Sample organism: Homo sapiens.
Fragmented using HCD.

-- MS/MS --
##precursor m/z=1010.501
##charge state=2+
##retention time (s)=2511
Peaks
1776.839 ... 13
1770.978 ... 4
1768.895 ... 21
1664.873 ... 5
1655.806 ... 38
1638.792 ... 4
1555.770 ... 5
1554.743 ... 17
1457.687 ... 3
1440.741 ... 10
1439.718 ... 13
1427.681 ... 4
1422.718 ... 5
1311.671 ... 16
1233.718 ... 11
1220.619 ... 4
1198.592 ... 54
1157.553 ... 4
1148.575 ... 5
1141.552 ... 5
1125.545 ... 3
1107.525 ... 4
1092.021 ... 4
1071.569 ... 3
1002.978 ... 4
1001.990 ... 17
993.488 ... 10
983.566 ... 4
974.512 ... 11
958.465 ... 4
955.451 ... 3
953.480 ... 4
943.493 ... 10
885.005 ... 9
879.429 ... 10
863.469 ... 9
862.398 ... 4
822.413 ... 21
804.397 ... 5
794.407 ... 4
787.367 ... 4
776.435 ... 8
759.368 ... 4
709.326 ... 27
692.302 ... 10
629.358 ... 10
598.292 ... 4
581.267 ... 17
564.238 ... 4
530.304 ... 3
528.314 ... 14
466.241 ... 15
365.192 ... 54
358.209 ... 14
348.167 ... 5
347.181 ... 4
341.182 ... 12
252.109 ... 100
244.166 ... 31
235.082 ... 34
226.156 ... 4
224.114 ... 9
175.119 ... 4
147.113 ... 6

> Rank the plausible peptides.
NHITDQIGMFSFTGLNPK
Certainty: 99%
Other candidates: n/a

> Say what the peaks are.
147.113	y_1
224.114	a_2
226.156	y_2-18
235.082	b_2-17
244.166	y_2
252.109	b_2
341.182	y_3-17
347.181	b_3-18
348.167	b_3-17
358.209	y_3
365.192	b_3
466.241	b_4
528.314	y_5
564.238	b_5-17
581.267	b_5
629.358	y_6
692.302	b_6-17
709.326	b_6
776.435	y_7
804.397	b_7-18
822.413	b_7
862.398	b_8-17
863.469	y_8
879.429	b_8
953.480	y_17^2
1001.990	parent-17^2
1157.553	b_10
1198.592	y_11
1311.671	y_12
1422.718	y_13-17
1638.792	y_15-17
1655.806	y_15
1768.895	y_16
1776.839	b_16